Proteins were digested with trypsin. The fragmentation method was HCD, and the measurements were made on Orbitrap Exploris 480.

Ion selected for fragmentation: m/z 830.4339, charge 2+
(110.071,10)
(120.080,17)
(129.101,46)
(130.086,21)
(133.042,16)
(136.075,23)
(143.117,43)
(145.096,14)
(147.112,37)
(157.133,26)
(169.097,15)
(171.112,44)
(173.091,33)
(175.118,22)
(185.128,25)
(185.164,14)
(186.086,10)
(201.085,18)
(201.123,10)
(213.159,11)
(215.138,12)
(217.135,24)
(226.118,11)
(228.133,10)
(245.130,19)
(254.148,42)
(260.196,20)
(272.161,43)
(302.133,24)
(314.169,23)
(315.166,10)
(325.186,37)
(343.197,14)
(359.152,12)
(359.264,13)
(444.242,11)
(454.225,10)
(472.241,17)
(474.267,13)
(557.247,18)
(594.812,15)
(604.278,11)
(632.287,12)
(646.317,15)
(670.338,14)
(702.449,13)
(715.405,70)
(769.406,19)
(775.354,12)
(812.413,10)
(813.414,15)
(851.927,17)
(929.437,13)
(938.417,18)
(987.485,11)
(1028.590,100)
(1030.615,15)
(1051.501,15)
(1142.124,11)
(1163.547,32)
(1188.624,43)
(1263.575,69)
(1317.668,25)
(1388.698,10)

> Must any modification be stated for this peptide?
Yep: carbamidomethylation on C6.

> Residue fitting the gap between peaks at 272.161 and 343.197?
Delta = 71.036; match: alanine (A) (residue mass 71.037).

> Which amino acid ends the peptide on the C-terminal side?
Lysine, written K.

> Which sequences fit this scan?
GITAEC[Carbamidomethyl]PTQTEIVLK [0.99]

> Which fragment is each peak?
1028.590 (y_9), 129.101 (y_1-H2O), 171.112 (b_2), 1188.624 (y_10), 272.161 (b_3), 143.117 (a_2), 254.148 (b_3-H2O), 325.186 (b_4-H2O), 147.112 (y_1), 1317.668 (y_11), 302.133 (int(TAE)), 130.086 (y_1-NH3), 260.196 (y_2), 472.241 (b_5), 133.042 (imm C(cam)), 594.812 (y_10(2+)), 670.338 (int(PTQTEI)), 343.197 (b_4), 359.264 (y_3), 702.449 (y_6), 359.152 (int(QTE)), 444.242 (a_5), 454.225 (b_5-H2O), 1388.698 (y_12)

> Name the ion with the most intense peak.
What appears at m/z 1028.590 is y_9, namely the last 9 residues (PTQTEIVLK), charge 1+.

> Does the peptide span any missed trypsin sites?
Count: 0.

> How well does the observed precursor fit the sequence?
Theoretical m/z = 830.4347, thus error = -1.0 ppm.

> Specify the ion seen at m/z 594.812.
m/z 594.812 is labelled y_10(2+), which refers to the last 10 residues (CPTQTEIVLK), charge 2+.